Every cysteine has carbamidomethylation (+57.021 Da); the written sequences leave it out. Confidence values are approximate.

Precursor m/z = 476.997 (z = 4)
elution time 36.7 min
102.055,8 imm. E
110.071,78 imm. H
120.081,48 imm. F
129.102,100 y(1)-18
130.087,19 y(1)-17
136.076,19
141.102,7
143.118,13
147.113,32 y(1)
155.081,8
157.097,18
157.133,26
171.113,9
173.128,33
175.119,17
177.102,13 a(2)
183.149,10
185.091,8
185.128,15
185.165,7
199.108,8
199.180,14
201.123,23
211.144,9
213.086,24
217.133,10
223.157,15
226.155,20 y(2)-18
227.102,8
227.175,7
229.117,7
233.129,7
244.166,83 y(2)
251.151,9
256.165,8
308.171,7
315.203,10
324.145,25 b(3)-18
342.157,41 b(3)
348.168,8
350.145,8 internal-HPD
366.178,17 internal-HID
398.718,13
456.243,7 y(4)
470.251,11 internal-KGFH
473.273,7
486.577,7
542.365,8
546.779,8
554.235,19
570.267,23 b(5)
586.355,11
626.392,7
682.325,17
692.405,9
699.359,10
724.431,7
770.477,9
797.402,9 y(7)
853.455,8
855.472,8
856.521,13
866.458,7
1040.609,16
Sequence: GFHIDPEALKGFHPDPK (confidence 90%)
PTMs: none; Measured neutral mass: 1903.959 Da

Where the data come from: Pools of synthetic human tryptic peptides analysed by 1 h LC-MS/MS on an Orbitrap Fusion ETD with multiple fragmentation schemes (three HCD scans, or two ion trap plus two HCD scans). The sample: run type: standard. The spectra were recorded with HCD fragmentation. The sample consists of synthetic peptides.